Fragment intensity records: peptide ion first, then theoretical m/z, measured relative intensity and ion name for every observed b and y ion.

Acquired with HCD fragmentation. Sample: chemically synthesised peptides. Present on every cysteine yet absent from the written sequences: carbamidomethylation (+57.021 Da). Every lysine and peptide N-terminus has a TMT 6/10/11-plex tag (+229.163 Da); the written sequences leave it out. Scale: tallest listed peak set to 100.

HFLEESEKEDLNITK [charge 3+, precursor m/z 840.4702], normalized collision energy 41
- 367.229 | 87 [b1];
- 376.276 | 100 [y1];
- 477.323 | 46 [y2];
- 514.298 | 50 [b2];
- 590.407 | 18 [y3];
- 627.382 | 23 [b3];
- 704.450 | 19 [y4];
- 709.935 | 6 [y8++];
- 729.903 | 5 [b8++];
- 756.424 | 18 [b4];
- 794.425 | 5 [b9++];
- 817.534 | 23 [y5];
- 817.972 | 8 [y10++];
- 851.938 | 26 [b10++];
- 885.467 | 15 [b5];
- 932.561 | 7 [y6];
- 947.014 | 5 [y12++];
- 965.502 | 12 [b12++];
- 972.499 | 6 [b6];
- 1003.557 | 5 [y13++];
- 1061.604 | 9 [y7];
- 1101.541 | 9 [b7]

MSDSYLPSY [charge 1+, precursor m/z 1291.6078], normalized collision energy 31
- 269.113 | 1 [y2];
- 361.211 | 7 [b1];
- 366.166 | 5 [y3];
- 448.243 | 4 [b2];
- 479.250 | 1 [y4];
- 563.270 | 37 [b3];
- 650.302 | 38 [b4];
- 813.365 | 100 [b5];
- 926.449 | 76 [b6];
- 1023.502 | 2 [b7];
- 1110.534 | 4 [b8]

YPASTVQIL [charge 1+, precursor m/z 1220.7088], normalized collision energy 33
- 132.102 | 2 [y1];
- 373.245 | 3 [y3];
- 393.234 | 100 [b1];
- 490.286 | 10 [b2];
- 561.323 | 28 [b3];
- 648.355 | 32 [b4];
- 749.403 | 56 [b5];
- 828.483 | 15 [y8];
- 848.472 | 45 [b6];
- 976.530 | 74 [b7];
- 1089.614 | 25 [b8]

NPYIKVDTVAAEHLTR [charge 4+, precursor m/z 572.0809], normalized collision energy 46
- 175.119 | 47 [y1];
- 263.658 | 15 [y4++];
- 276.167 | 18 [y2];
- 328.180 | 1 [y5++];
- 344.213 | 100 [b1];
- 363.698 | 3 [y6++];
- 389.251 | 32 [y3];
- 399.217 | 2 [y7++];
- 441.266 | 12 [b2];
- 526.310 | 31 [y4];
- 537.839 | 46 [b5++];
- 587.373 | 7 [b6++];
- 604.329 | 31 [b3];
- 606.323 | 2 [y11++];
- 644.887 | 62 [b7++];
- 655.352 | 12 [y5];
- 695.411 | 13 [b8++];
- 717.413 | 9 [b4];
- 726.389 | 17 [y6];
- 744.945 | 5 [b9++];
- 797.426 | 19 [y7];
- 841.494 | 1 [y13++];
- 880.503 | 2 [b12++];
- 896.495 | 2 [y8];
- 997.543 | 3 [y9];
- 1112.569 | 2 [y10]

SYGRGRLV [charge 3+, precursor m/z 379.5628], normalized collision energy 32
- 118.086 | 26 [y1];
- 231.170 | 15 [y2];
- 300.701 | 3 [y5++];
- 317.202 | 100 [b1];
- 329.211 | 5 [y6++];
- 375.708 | 9 [b5++];
- 387.271 | 3 [y3];
- 410.743 | 23 [y7++];
- 444.293 | 97 [y4];
- 453.759 | 8 [b6++];
- 480.266 | 62 [b2];
- 510.301 | 3 [b7++];
- 537.287 | 35 [b3];
- 750.410 | 5 [b5]

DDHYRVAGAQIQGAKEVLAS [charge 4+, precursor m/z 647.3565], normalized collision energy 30
- 106.050 | 2 [y1];
- 177.087 | 6 [y2];
- 290.171 | 3 [y3];
- 345.197 | 3 [b1];
- 405.542 | 1 [b9+++];
- 448.228 | 18 [b10+++];
- 460.224 | 3 [b2];
- 485.923 | 6 [b11+++];
- 518.282 | 2 [y5];
- 528.609 | 9 [b12+++];
- 547.616 | 9 [b13+++];
- 572.291 | 1 [b8++];
- 607.809 | 14 [b9++];
- 671.839 | 100 [b10++];
- 690.381 | 13 [b15+++];
- 728.381 | 38 [b11++];
- 733.395 | 38 [b16+++];
- 766.418 | 39 [b17+++];
- 792.410 | 8 [b12++];
- 804.113 | 14 [b18+++];
- 820.921 | 3 [b13++];
- 827.792 | 1 [b19+++];
- 875.540 | 2 [y6];
- 1003.599 | 5 [y8]

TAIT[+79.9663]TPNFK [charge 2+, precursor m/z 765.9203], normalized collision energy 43
- 331.218 | 66 [b1];
- 367.724 | 3 [y4++];
- 376.276 | 49 [y1];
- 402.255 | 100 [b2];
- 515.339 | 27 [b3];
- 523.344 | 26 [y2];
- 637.387 | 12 [y3];
- 734.440 | 69 [y4];
- 835.488 | 12 [y5]

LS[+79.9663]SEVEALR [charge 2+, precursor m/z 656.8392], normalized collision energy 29
- 175.119 | 100 [y1];
- 288.203 | 14 [y2];
- 343.254 | 45 [b1];
- 359.240 | 79 [y3];
- 488.283 | 16 [y4];
- 510.253 | 31 [b2];
- 587.351 | 47 [y5];
- 716.394 | 12 [y6];
- 726.327 | 27 [b4];
- 803.426 | 81 [y7];
- 825.396 | 14 [b5];
- 954.438 | 22 [b6];
- 970.424 | 5 [y8];
- 1025.475 | 19 [b7];
- 1138.559 | 12 [b8]

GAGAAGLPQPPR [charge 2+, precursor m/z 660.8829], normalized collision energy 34
- 175.119 | 17 [y1];
- 272.172 | 6 [y2];
- 287.192 | 24 [b1];
- 358.229 | 26 [b2];
- 369.224 | 45 [y3];
- 415.250 | 13 [b3];
- 486.287 | 26 [b4];
- 497.283 | 1 [y4];
- 557.324 | 22 [b5];
- 594.336 | 39 [y5];
- 614.346 | 55 [b6];
- 707.420 | 3 [y6];
- 727.430 | 100 [b7];
- 764.441 | 17 [y7];
- 824.483 | 3 [b8];
- 835.478 | 16 [y8];
- 906.516 | 8 [y9];
- 952.541 | 47 [b9];
- 963.537 | 19 [y10];
- 1034.574 | 11 [y11]

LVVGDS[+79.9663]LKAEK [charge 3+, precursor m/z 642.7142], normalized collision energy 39
- 343.254 | 100 [b1];
- 376.276 | 82 [y1];
- 442.323 | 71 [b2];
- 467.310 | 21 [y4++];
- 505.318 | 20 [y2];
- 523.852 | 42 [y5++];
- 541.391 | 32 [b3];
- 576.355 | 37 [y3];
- 598.413 | 8 [b4];
- 713.440 | 32 [b5];
- 742.910 | 3 [y9++]

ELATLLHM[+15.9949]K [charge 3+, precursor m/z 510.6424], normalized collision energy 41
- 330.689 | 10 [y3++];
- 359.213 | 21 [b1];
- 376.276 | 41 [y1];
- 472.297 | 26 [b2];
- 504.308 | 2 [b7++];
- 523.311 | 13 [y2];
- 543.334 | 52 [b3];
- 644.382 | 100 [b4];
- 660.370 | 6 [y3];
- 757.466 | 57 [b5];
- 870.550 | 24 [b6]

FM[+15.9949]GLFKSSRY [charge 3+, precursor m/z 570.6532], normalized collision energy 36
- 377.239 | 67 [b1];
- 581.295 | 67 [b3];
- 593.843 | 100 [y8++];
- 599.857 | 33 [b6++];
- 643.373 | 33 [b7++];
- 694.380 | 33 [b4];
- 1333.714 | 33 [y9]

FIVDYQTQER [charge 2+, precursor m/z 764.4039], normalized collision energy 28
- 175.119 | 40 [y1];
- 377.239 | 50 [b1];
- 490.323 | 40 [b2];
- 589.391 | 20 [b3];
- 704.418 | 100 [b4];
- 824.390 | 90 [y6];
- 867.481 | 10 [b5];
- 939.417 | 10 [y7];
- 995.540 | 10 [b6];
- 1038.485 | 20 [y8];
- 1151.569 | 20 [y9]

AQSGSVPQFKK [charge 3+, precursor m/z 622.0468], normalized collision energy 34
- 301.207 | 19 [b1];
- 367.270 | 3 [y2++];
- 376.276 | 24 [y1];
- 429.266 | 12 [b2];
- 440.805 | 12 [y3++];
- 516.298 | 6 [b3];
- 553.360 | 100 [y5++];
- 573.319 | 7 [b4];
- 602.895 | 7 [y6++];
- 646.411 | 2 [y7++];
- 660.351 | 27 [b5];
- 674.921 | 9 [y8++];
- 718.437 | 15 [y9++];
- 733.534 | 6 [y2];
- 744.932 | 7 [b10++];
- 759.420 | 36 [b6];
- 782.467 | 18 [y10++];
- 880.602 | 5 [y3];
- 984.531 | 3 [b8];
- 1008.661 | 2 [y4];
- 1105.713 | 15 [y5]